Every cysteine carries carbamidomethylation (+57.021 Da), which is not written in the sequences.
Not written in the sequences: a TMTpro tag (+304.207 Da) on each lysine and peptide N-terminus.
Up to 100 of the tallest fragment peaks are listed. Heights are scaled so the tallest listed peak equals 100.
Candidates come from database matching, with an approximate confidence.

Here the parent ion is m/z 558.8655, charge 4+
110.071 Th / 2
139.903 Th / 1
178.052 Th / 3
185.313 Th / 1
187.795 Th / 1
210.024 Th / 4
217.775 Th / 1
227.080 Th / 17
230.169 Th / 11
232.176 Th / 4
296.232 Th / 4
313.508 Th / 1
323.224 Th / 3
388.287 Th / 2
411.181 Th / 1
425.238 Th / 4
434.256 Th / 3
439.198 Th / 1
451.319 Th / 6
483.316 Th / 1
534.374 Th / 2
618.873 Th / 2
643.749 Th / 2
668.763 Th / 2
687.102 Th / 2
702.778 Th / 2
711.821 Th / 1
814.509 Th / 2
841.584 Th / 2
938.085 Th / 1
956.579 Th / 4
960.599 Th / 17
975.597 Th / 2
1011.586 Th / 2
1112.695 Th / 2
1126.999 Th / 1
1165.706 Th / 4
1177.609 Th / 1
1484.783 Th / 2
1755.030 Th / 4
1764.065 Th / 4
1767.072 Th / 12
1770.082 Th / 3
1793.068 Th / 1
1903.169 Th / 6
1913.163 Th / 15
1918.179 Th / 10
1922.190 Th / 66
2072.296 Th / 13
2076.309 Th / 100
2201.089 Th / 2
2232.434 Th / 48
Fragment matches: 2232.43 = prec; 451.32 = y1; 1165.71 = b5; 434.26 = b1; 618.87 = b6++; 534.37 = y4++; 483.32 = b3++
Best match: EKVAEALKK
Chance of being right: 90%
Modifications: only the fixed ones; Formula: C77[13C]28H182N16[15N]8O26; Calculated mass: 2231.4359 Da; Matched intensity: 16%; Measured neutral mass: 2231.433 Da

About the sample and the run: Digestion protease: trypsin. The mass spectrometer was Orbitrap Exploris 480. Fragments with a clear isotope pattern were recalculated as singly charged ions.